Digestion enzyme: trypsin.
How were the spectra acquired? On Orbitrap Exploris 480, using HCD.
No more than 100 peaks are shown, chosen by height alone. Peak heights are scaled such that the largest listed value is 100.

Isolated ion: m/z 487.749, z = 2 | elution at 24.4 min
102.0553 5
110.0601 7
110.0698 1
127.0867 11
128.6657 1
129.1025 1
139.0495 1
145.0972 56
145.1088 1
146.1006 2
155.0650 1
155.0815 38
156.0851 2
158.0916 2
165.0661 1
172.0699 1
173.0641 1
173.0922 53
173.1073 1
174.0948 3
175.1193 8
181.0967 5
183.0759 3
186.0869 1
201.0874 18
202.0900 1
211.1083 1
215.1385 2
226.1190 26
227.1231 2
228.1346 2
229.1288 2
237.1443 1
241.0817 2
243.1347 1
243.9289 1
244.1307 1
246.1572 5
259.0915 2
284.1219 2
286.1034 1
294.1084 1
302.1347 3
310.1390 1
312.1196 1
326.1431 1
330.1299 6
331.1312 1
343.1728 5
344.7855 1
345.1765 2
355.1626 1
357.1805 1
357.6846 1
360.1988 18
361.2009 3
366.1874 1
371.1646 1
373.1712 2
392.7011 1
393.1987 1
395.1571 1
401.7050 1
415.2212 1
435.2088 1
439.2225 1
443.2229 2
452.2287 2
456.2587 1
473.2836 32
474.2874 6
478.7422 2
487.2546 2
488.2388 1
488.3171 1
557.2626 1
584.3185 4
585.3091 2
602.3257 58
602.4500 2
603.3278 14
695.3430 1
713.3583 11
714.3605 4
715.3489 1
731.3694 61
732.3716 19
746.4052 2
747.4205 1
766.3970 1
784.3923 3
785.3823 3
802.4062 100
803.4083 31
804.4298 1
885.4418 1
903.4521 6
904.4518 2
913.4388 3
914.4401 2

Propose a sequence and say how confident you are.
ATAEEINAR
Certainty: secure

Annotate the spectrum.
175.1193  y1
246.1572  y2
360.1988  y3
473.2836  y4
237.1443  y4++
602.3257  y5
731.3694  y6
366.1874  y6++
802.4062  y7
401.7050  y7++
903.4521  y8
452.2287  y8++
173.0922  b2
244.1307  b3
373.1712  b4
158.0916  y1-NH3
229.1288  y2-NH3
343.1728  y3-NH3
456.2587  y4-NH3
584.3185  y5-H2O
713.3583  y6-H2O
357.1805  y6-H2O++
784.3923  y7-H2O
785.3823  y7-NH3
392.7011  y7-H2O++
885.4418  y8-H2O
443.2229  y8-H2O++
155.0815  b2-H2O
226.1190  b3-H2O
355.1626  b4-H2O
145.0972  a2
345.1765  a4
478.7422  precursor-H2O++
183.0759  internal AE-H2O
186.0869  internal NA
201.0874  internal AE
215.1385  internal EI-CO
228.1346  internal IN
241.0817  internal EE-H2O
243.1347  internal EI
259.0915  internal EE
284.1219  internal TAE-H2O
302.1347  internal TAE
312.1196  internal AEE-H2O
330.1299  internal AEE
102.0553  immonium E
146.1006  a2 isotope
156.0851  b2-H2O isotope
174.0948  b2 isotope
202.0900  internal AE isotope
227.1231  b3-H2O isotope
331.1312  internal AEE isotope
361.2009  y3 isotope
393.1987  y7-H2O++ isotope
474.2874  y4 isotope
603.3278  y5 isotope
714.3605  y6-H2O isotope
732.3716  y6 isotope
803.4083  y7 isotope
904.4518  y8 isotope

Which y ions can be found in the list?
y1, y2, y3, y4, y5, y6, y7 and y8.

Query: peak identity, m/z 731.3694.
At m/z 731.3694 the ion is y6, which denotes the last 6 residues (EEINAR), charge 1+.

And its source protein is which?
Dehydrogenase/reductase SDR family member 1 (RvY_01448-1, A0A1D1UGC3, Ramazzottius varieornatus), residues 58 to 66.